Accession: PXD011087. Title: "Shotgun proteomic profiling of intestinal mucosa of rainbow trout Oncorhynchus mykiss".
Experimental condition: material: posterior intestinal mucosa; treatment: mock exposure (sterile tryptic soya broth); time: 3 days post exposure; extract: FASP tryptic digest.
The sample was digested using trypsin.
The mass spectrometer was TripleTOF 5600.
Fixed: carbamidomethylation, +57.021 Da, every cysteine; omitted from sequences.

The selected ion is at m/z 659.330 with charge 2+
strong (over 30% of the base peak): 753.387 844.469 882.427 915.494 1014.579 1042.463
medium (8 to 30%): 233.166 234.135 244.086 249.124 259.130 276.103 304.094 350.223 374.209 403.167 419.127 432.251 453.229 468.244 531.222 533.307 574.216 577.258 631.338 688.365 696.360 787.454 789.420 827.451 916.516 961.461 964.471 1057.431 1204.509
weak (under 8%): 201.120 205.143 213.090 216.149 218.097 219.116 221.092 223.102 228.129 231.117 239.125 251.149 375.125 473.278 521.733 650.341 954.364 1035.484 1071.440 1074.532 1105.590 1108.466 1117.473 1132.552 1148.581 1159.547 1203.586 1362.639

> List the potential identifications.
DGMVAGVNTVAQR
Posterior probability: 0.99
Next best: none found

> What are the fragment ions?
y_9	915.49
y_8	844.47
y_10	1014.58
y_6	688.37
b_3	304.09
y_7	787.45
b_4	403.17
y_3	374.21
y_8-NH3	827.45
a_3	276.10
b_6	531.22
y_4	473.28